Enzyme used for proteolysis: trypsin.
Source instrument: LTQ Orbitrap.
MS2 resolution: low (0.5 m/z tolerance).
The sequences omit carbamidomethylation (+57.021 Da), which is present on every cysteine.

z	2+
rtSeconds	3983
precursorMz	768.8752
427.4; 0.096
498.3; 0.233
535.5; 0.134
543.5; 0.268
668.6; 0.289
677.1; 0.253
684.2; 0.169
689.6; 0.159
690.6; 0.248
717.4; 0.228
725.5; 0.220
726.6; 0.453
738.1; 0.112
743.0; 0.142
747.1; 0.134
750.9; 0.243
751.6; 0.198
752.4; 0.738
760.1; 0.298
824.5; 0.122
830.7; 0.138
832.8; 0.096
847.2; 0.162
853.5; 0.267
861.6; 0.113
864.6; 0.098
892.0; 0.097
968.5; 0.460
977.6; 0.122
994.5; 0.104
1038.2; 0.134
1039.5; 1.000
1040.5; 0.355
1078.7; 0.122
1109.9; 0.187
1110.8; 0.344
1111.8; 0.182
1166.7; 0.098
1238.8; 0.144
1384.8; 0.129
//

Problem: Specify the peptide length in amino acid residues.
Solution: 14 residues.

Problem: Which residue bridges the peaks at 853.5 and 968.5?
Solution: The gap comes to 115.0. The residue that fits is aspartate (D), residue mass 115.0.

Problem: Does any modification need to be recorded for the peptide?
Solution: Yes, as follows: a heavy SILAC label on K14.

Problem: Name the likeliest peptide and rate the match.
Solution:
* LANQAADYFGDAFK(+6.02)	0.99

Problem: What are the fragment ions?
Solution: 427.4 = b4, 498.3 = b5, 543.5 = y5, 677.1 = y12^2+, 684.2 = b7, 690.6 = y6, 760.1 = precursor-H2O^2+, 853.5 = y7, 968.5 = y8, 977.6 = b9-NH3, 994.5 = b9, 1039.5 = y9, 1040.5 = y9 13C, 1110.8 = y10, 1111.8 = y10 13C, 1166.7 = b11, 1238.8 = y11, 1384.8 = b13

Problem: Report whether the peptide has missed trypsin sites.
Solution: Count: 0.

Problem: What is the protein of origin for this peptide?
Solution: Programmed cell death 6-interacting protein (Pdcd6ip, Q9WU78), residues 216 to 229.

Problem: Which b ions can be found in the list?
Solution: b4, b5, b7, b9, b11 and b13.

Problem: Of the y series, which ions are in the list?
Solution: y5, y6, y7, y8, y9, y10, y11 and y12.